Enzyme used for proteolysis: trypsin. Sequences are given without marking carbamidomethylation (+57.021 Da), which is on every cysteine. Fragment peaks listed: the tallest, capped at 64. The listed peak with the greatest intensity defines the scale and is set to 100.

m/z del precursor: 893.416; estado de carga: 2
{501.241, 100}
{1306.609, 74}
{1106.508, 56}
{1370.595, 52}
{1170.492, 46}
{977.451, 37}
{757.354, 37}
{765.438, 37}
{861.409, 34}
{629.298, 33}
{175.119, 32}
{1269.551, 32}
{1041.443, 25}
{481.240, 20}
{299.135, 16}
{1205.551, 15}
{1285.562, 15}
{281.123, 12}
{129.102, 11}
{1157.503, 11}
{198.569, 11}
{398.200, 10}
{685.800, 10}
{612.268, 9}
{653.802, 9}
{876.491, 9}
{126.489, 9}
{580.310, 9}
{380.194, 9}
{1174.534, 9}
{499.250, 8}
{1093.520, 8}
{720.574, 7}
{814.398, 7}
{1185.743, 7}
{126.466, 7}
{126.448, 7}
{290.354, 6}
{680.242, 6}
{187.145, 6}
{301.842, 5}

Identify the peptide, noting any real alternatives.
AGSTVTVEM(+15.99)HQQPNDR [secure, 99%]

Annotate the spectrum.
y1 175.119
b4-H2O 299.135
b5-H2O 398.200
b6-H2O 499.250
y4 501.241
y5-NH3 612.268
y5 629.298
y11-CH4SO++ 653.802
y11++ 685.800
y6 757.354
parent-CH4SO++ 861.409
y8-CH4SO 977.451
y8 1041.443
b11-CH4SO 1093.520
b11 1157.503
y9 1170.492
y10-CH4SO 1205.551
y10 1269.551
b12 1285.562
y11-CH4SO 1306.609
y11 1370.595

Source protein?
lytic cellulose monooxygenase (C4-dehydrogenating) (SMACR_04518, A0A8S8ZR64), residues 116 to 131.